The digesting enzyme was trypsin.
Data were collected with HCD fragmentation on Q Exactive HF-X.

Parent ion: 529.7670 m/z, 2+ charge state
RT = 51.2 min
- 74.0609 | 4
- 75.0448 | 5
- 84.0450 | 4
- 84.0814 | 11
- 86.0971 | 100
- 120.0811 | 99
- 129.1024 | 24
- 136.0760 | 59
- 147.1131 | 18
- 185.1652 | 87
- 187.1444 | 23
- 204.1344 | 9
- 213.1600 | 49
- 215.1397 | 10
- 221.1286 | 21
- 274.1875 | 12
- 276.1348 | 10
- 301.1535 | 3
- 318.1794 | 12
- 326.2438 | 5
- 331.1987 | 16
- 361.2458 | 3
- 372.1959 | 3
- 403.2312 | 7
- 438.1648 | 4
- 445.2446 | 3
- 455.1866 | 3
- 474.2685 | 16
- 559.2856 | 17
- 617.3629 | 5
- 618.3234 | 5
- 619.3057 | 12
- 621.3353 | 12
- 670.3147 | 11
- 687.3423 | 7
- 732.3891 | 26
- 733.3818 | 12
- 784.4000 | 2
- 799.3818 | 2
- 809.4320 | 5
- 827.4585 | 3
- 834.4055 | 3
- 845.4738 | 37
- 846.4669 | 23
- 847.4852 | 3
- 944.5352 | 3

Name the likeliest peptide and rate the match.
[Gln->pyro-Glu]-QIFQNNPSK (firm, 99%)

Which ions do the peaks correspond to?
86.0971 [Imm-L/I], 120.0811 [Imm-F], 129.1024 [y1-18], 147.1131 [y1], 559.2856 [y5], 331.1987 [y3], 84.0814 [Imm-K-17], 670.3147 [y6-17], 687.3423 [y6], 84.0450 [a1], 834.4055 [y7], 445.2446 [y4], 372.1959 [b3]